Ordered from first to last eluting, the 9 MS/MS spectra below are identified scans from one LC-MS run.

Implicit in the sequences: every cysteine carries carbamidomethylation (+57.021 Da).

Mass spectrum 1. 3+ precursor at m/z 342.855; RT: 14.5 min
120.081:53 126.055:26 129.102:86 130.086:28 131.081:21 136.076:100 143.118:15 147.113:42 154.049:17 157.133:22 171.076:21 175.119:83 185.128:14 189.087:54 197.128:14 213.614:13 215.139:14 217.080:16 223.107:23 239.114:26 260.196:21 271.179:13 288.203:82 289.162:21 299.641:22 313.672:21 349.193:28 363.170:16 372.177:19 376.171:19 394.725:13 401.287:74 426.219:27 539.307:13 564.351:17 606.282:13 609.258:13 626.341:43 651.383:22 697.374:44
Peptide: THHSYILR 99%
Mods: none
Calculated monoisotopic mass: 1025.5407 Da
Precursor neutral mass: 1025.543 Da
Order taken from the database: T1-H2
Marked peaks: 175.12 = y1; 288.20 = y2; 401.29 = y3; 564.35 = y4; 651.38 = y5; 394.73 = y6^2+; 239.11 = b2; 376.17 = b3; 271.18 = y2-NH3; 136.08 = immonium Y

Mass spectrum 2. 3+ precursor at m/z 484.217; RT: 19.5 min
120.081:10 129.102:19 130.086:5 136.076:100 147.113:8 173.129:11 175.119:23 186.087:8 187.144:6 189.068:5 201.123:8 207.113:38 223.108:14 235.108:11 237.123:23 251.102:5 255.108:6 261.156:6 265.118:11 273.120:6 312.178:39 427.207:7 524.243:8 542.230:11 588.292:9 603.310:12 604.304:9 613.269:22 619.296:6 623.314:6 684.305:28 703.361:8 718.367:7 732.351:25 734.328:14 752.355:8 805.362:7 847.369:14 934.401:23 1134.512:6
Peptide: MGQSLSYAADDHR 99%
Mods: none
Calculated monoisotopic mass: 1449.6307 Da
Precursor neutral mass: 1449.629 Da
Order taken from the database: M1-G2
Marked peaks: 175.12 = y1; 312.18 = y2; 427.21 = y3; 542.23 = y4; 613.27 = y5; 684.31 = y6; 847.37 = y7; 934.40 = y8; 524.24 = y9^2+; 1134.51 = y10; 189.07 = b2; 173.13 = internal-SL-CO; 186.09 = internal-GQ; 201.12 = internal-SL; 207.11 = internal-YA-CO; 223.11 = internal-SY-CO; 235.11 = internal-YA; 251.10 = internal-SY; 255.11 = internal-GQS-H2O; 273.12 = internal-GQS; 136.08 = immonium Y

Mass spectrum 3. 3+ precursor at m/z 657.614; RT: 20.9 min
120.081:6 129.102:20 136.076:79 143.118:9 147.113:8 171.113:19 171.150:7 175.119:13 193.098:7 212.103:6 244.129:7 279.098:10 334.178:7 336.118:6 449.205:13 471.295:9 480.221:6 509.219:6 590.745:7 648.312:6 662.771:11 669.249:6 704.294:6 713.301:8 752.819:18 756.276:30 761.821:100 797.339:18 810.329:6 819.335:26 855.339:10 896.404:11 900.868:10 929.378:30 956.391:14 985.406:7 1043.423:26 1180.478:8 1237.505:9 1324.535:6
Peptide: LGYDPTSGHSTVSCSSCR 99%
Mods: only the fixed ones
Calculated monoisotopic mass: 1969.8258 Da
Precursor neutral mass: 1969.820 Da
Order taken from the database: S15-C17
Marked peaks: 175.12 = y1; 509.22 = y4; 669.25 = y5; 756.28 = y6; 855.34 = y7; 956.39 = y8; 1043.42 = y9; 1180.48 = y10; 590.75 = y10^2+; 1237.51 = y11; 1324.54 = y12; 662.77 = y12^2+; 713.30 = y13^2+; 761.82 = y14^2+; 819.34 = y15^2+; 900.87 = y16^2+; 929.38 = y17^2+; 171.11 = b2; 334.18 = b3; 449.21 = b4; 704.29 = y13-H2O^2+; 752.82 = y14-H2O^2+; 810.33 = y15-H2O^2+; 143.12 = a2; 279.10 = internal-YD; 336.12 = internal-GYD; 480.22 = internal-PTSGH; 136.08 = immonium Y

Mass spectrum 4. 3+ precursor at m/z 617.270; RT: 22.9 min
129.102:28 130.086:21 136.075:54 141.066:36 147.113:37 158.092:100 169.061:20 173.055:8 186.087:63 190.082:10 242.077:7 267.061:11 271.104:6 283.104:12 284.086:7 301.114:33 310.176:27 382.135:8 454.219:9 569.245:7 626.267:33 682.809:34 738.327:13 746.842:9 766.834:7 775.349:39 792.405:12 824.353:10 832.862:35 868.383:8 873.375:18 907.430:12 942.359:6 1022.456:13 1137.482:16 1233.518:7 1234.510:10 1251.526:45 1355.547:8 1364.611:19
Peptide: NADGQINDDDRYYYK 99%
Mods: none
Calculated monoisotopic mass: 1848.7915 Da
Precursor neutral mass: 1848.788 Da
Order taken from the database: R11-Y13
Marked peaks: 147.11 = y1; 310.18 = y2; 792.41 = y5; 907.43 = y6; 454.22 = y6^2+; 1022.46 = y7; 1137.48 = y8; 569.25 = y8^2+; 1251.53 = y9; 626.27 = y9^2+; 1364.61 = y10; 682.81 = y10^2+; 746.84 = y11^2+; 775.35 = y12^2+; 832.86 = y13^2+; 868.38 = y14^2+; 186.09 = b2; 301.11 = b3; 129.10 = y1-H2O; 130.09 = y1-NH3; 1233.52 = y9-H2O; 1234.51 = y9-NH3; 738.33 = y11-NH3^2+; 766.83 = y12-NH3^2+; 824.35 = y13-NH3^2+; 169.06 = b2-NH3; 283.10 = b3-H2O; 284.09 = b3-NH3; 158.09 = a2; 173.06 = internal-DG; 136.08 = immonium Y

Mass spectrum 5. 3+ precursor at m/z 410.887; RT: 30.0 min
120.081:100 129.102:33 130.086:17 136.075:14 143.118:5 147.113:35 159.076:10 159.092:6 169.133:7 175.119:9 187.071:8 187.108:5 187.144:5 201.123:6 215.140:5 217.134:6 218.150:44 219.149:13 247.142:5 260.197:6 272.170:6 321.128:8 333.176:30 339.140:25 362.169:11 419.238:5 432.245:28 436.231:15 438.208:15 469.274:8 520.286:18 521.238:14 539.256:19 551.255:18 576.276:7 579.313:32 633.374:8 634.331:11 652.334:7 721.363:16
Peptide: SNHVTLFVDAK 99%
Mods: none
Calculated monoisotopic mass: 1229.6404 Da
Precursor neutral mass: 1229.639 Da
Order taken from the database: S1-H3
Marked peaks: 147.11 = y1; 218.15 = y2; 333.18 = y3; 432.25 = y4; 579.31 = y5; 339.14 = b3; 438.21 = b4; 539.26 = b5; 652.33 = b6; 129.10 = y1-H2O; 130.09 = y1-NH3; 201.12 = y2-NH3; 321.13 = b3-H2O; 634.33 = b6-H2O; 159.08 = internal-DA-CO; 187.07 = internal-DA; 187.14 = internal-TL-CO; 215.14 = internal-TL; 219.15 = internal-FV-CO; 247.14 = internal-FV; 362.17 = internal-FVD; 120.08 = immonium F

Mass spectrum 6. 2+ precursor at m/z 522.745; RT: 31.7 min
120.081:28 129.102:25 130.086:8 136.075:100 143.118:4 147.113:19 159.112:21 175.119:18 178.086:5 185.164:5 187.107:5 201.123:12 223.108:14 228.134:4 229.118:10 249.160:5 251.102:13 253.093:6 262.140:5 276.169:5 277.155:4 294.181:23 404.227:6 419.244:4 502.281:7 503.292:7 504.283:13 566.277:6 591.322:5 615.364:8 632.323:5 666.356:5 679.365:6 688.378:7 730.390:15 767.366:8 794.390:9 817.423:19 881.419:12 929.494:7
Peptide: YSDIM(+15.99)LMR 95%; alternatively YSDIMLM(+15.99)R 5%
The site of the modification is ambiguous.
Mods: oxidation on M5
Calculated monoisotopic mass: 1043.4780 Da
Precursor neutral mass: 1043.475 Da
Order taken from the database: L6-M7
Marked peaks under the best match: 175.12 = y1; 419.24 = y3; 566.28 = y4; 679.37 = y5; 794.39 = y6; 881.42 = y7; 251.10 = b2; 502.28 = y4-CH4SO; 615.36 = y5-CH4SO; 730.39 = y6-CH4SO; 817.42 = y7-CH4SO; 223.11 = a2; 136.08 = immonium Y

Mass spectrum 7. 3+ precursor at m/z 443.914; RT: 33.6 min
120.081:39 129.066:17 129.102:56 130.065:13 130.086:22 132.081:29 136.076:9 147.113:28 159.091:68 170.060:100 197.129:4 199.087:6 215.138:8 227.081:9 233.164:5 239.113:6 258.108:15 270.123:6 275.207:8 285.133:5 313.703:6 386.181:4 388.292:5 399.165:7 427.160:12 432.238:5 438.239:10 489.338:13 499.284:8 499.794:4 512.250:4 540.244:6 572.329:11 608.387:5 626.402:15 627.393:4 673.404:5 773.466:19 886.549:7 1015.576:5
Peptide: WGAEIFHTLKK 99%
Mods: none
Calculated monoisotopic mass: 1328.7241 Da
Precursor neutral mass: 1328.720 Da
Order taken from the database: G2-E4
Marked peaks: 147.11 = y1; 275.21 = y2; 388.29 = y3; 489.34 = y4; 626.40 = y5; 313.70 = y5^2+; 773.47 = y6; 886.55 = y7; 572.33 = y10^2+; 129.10 = y1-H2O; 130.09 = y1-NH3; 608.39 = y5-H2O; 438.24 = precursor-NH3^3+; 129.07 = internal-GA; 197.13 = internal-TL-H2O; 215.14 = internal-TL; 239.11 = internal-HT; 258.11 = internal-GAE; 285.13 = internal-FH; 386.18 = internal-FHT; 120.08 = immonium F; 159.09 = immonium W

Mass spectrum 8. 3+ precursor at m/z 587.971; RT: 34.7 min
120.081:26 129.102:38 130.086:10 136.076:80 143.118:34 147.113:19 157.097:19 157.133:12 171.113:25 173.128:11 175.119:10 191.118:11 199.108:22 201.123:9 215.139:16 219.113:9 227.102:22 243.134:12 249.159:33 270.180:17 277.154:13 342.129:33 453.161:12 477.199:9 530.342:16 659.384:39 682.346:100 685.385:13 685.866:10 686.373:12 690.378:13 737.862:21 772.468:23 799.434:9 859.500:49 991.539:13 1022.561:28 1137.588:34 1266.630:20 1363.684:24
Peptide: VGLEPEDYSIENIRK 99%
Mods: none
Calculated monoisotopic mass: 1760.8945 Da
Precursor neutral mass: 1760.891 Da
Order taken from the database: V1-G2, N12-R14
Marked peaks: 147.11 = y1; 530.34 = y4; 659.38 = y5; 772.47 = y6; 859.50 = y7; 1022.56 = y8; 1137.59 = y9; 1266.63 = y10; 1363.68 = y11; 682.35 = y11^2+; 157.10 = b2; 270.18 = b3; 130.09 = y1-NH3; 737.86 = y12-H2O^2+; 129.10 = a2; 143.12 = internal-GL-CO; 171.11 = internal-GL; 173.13 = internal-SI-CO; 199.11 = internal-EP-CO; 201.12 = internal-SI; 215.14 = internal-LE-CO; 227.10 = internal-EP; 243.13 = internal-LE; 342.13 = internal-PED; 136.08 = immonium Y

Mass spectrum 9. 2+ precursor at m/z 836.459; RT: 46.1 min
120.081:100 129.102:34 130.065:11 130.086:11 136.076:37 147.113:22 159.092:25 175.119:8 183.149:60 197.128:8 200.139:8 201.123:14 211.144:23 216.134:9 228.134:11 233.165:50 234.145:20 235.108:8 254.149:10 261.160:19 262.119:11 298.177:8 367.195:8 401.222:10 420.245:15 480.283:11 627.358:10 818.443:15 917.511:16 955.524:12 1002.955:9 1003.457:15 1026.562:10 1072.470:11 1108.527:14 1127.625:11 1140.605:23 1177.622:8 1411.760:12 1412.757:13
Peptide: FIGTINATNLFLGYK 99%
Mods: none
Calculated monoisotopic mass: 1670.9032 Da
Precursor neutral mass: 1670.903 Da
Order taken from the database: F1-I2, G3-I5, N9-F11, G13-Y14
Marked peaks: 147.11 = y1; 367.20 = y3; 480.28 = y4; 955.52 = y8; 1026.56 = y9; 1140.61 = y10; 1411.76 = y13; 261.16 = b2; 818.44 = b8; 129.10 = y1-H2O; 130.09 = y1-NH3; 401.22 = b4-H2O; 233.17 = a2; 200.14 = internal-IN-CO; 228.13 = internal-IN; 120.08 = immonium F; 136.08 = immonium Y; 1412.76 = y13 isotope

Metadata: The sample was digested using trypsin. Note that the data were acquired on Q Exactive HF with HCD fragmentation.